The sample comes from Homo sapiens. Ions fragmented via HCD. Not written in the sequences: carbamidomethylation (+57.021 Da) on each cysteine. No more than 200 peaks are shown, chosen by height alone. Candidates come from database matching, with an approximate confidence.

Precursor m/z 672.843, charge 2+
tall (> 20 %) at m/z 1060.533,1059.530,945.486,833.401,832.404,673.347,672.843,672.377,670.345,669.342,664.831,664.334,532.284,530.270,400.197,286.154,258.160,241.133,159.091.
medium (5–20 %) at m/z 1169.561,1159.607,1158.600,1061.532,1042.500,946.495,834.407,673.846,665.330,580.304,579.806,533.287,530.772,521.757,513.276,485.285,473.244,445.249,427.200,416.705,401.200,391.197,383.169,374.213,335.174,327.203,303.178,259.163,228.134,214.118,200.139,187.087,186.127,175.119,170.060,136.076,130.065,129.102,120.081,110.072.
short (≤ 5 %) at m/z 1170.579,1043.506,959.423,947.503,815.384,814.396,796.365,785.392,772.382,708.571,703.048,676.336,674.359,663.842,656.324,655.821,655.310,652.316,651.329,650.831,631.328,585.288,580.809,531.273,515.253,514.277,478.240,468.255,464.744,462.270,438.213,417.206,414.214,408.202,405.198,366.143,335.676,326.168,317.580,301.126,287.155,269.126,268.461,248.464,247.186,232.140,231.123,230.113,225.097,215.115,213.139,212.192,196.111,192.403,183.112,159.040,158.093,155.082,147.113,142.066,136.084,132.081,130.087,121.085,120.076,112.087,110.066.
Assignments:
  110.072 immonium H
  112.087 immonium R-NH3
  136.076 immonium Y
  158.093 y1-NH3
  159.091 immonium W
  175.119 y1
  200.139 internal NL-CO
  214.118 internal VN
  215.115 y2-NH3
  225.097 internal HS
  228.134 internal NL
  230.113 internal SAA
  232.140 y2
  258.160 a2
  259.163 a2 13C
  286.154 b2
  287.155 b2 13C
  301.126 internal YH
  303.178 y3
  326.168 y7-H2O 2+
  327.203 internal VNL
  335.174 y7 2+
  335.676 y7 2+ 13C
  374.213 y4
  383.169 b3-NH3
  391.197 internal NLY
  400.197 b3
  401.200 b3 13C
  414.214 internal LYH
  416.705 y8 2+
  417.206 y8 2+ 13C
  445.249 y5
  473.244 y9 2+
  485.285 a4
  513.276 b4
  514.277 b4 13C
  515.253 y6-NH3
  521.757 b9 2+
  530.270 y10 2+
  530.772 y10 2+ 13C
  531.273 y10 2+ 13C2
  532.284 y6
  533.287 y6 13C
  579.806 y11 2+
  580.304 y11 2+ 13C
  580.809 y11 2+ 13C2
  651.329 y7-H2O
  652.316 y7-NH3
  663.842 prec-H2O 2+
  664.334 prec-NH3 2+
  664.831 prec-NH3 2+ 13C
  665.330 prec-NH3 2+ 13C2
  669.342 y7
  670.345 y7 13C
  672.843 prec 2+
  673.347 prec 2+ 13C
  673.846 prec 2+ 13C2
  676.336 b5
  814.396 y8-H2O
  815.384 y8-NH3
  832.404 y8
  833.401 y8 13C
  834.407 y8 13C2
  945.486 y9
  946.495 y9 13C
  947.503 y9 13C2
  1042.500 b9
  1043.506 b9 13C
  1059.530 y10
  1060.533 y10 13C
  1061.532 y10 13C2
  1158.600 y11
  1159.607 y11 13C
Possible identities:
  WVNLYHSAAAGR (0.99)
PTMs: none; Chemical formula: C61H89N19O16; Monoisotopic mass: 1343.6735 Da; Matched intensity: 84%; Bonds covered: 11 of 11; Source protein: CCR4-NOT transcription complex subunit 1 (CNOT1, A5YKK6)